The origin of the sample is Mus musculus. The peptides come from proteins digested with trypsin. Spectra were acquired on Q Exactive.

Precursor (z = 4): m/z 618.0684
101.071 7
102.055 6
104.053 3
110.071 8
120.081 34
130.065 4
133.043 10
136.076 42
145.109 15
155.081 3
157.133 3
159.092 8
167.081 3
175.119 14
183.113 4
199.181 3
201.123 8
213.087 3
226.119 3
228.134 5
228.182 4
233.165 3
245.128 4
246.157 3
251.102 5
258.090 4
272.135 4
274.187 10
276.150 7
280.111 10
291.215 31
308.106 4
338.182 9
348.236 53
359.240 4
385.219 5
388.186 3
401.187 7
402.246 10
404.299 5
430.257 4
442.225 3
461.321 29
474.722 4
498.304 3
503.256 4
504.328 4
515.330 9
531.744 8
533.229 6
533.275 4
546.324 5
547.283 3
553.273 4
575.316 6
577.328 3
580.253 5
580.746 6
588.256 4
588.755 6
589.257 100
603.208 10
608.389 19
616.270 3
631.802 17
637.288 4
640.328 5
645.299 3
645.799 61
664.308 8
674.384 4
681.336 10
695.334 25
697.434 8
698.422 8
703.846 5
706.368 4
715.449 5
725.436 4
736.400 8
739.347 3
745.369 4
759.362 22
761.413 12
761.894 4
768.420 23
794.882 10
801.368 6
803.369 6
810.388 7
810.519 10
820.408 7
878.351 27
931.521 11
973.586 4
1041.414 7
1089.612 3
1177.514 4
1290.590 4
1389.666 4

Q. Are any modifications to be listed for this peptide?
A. Yes, this peptide carries an iTRAQ 4-plex tag on the N-terminus, carbamidomethylation on C15 and an iTRAQ 4-plex tag on K19.

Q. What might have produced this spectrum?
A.
1. [+144.1021]-TESAMHFNDLVQAIC[+57.0215]FLGK[+144.1021] | very strong, 99%

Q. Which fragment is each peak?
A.
Q immonium: 101.071
E immonium: 102.055
M immonium: 104.053
H immonium: 110.071
F immonium: 120.081
C(cam) immonium: 133.043
cleaved tag: 145.109
int VQ: 228.134
b1: 246.157
y1-NH3: 274.187
int C[+57.0215]F-CO: 280.111
y1: 291.215
int C[+57.0215]F: 308.106
y2: 348.236
b6^2: 401.187
y3: 461.321
b7^2: 474.722
b8^2: 531.744
b9-H2O^2: 580.253
b9-NH3^2: 580.746
b9^2: 589.257
y4: 608.389
b10-NH3^2: 637.288
b10^2: 645.799
b5: 664.308
b11^2: 695.334
b12^2: 759.362
y12^2: 761.413
y5: 768.420
b13^2: 794.882
b6: 801.368
b9: 1177.514
b10: 1290.590
b11: 1389.666

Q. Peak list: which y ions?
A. y1, y2, y3, y4, y5 and y12.

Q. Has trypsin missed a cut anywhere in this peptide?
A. It has none.

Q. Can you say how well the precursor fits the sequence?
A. Taking 618.0682 as the calculated m/z, the error equals +0.4 ppm.

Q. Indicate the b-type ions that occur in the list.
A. b1, b5, b6, b7, b8, b9, b10, b11, b12 and b13.